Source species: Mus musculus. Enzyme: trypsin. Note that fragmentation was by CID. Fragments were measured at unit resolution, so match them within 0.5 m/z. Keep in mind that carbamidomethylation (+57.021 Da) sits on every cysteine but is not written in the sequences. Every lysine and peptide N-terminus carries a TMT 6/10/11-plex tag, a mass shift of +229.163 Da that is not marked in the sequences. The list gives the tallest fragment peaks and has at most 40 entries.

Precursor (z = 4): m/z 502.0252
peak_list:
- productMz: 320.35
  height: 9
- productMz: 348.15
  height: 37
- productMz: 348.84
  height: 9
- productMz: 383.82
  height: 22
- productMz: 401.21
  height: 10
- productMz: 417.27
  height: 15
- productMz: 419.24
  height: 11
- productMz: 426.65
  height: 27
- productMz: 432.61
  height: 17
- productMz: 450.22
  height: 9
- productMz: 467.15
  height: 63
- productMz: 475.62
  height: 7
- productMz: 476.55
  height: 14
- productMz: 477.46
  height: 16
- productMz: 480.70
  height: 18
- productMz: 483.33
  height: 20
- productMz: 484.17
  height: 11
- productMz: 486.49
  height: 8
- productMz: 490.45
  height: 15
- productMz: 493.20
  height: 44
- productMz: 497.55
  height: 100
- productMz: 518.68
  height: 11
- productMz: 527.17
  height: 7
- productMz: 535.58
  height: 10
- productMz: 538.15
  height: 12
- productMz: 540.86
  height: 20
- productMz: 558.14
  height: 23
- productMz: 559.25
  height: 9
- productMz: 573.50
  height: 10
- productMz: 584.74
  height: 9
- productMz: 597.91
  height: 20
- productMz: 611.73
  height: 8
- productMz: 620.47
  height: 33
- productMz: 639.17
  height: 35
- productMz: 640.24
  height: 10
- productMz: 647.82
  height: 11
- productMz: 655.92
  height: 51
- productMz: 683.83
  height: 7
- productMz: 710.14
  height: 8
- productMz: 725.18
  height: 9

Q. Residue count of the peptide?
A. It has 17 residues.

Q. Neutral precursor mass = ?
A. 2004.072 Da, obtained as 4 × (m/z − 1.00728).

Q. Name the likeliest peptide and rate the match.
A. ASGLHAADQNTATHLIR
Estimated confidence: 0.99

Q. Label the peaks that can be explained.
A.
348.15  b(5)(2+)
383.82  b(6)(2+)
401.21  y(3)
419.24  b(7)(2+)
476.55  b(8)(2+)
497.55  parent-18(4+)
527.17  y(9)(2+)
538.15  y(4)
540.86  b(9)(2+)
558.14  b(4)
559.25  b(4) iso1
584.74  y(10)(2+)
597.91  b(10)(2+)
620.47  y(11)(2+)
639.17  y(5)
640.24  y(5) iso1
655.92  y(12)(2+)
683.83  b(12)(2+)
710.14  y(6)

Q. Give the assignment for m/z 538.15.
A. Identity of m/z 538.15: y(4) - the last 4 residues (HLIR), charge 1+.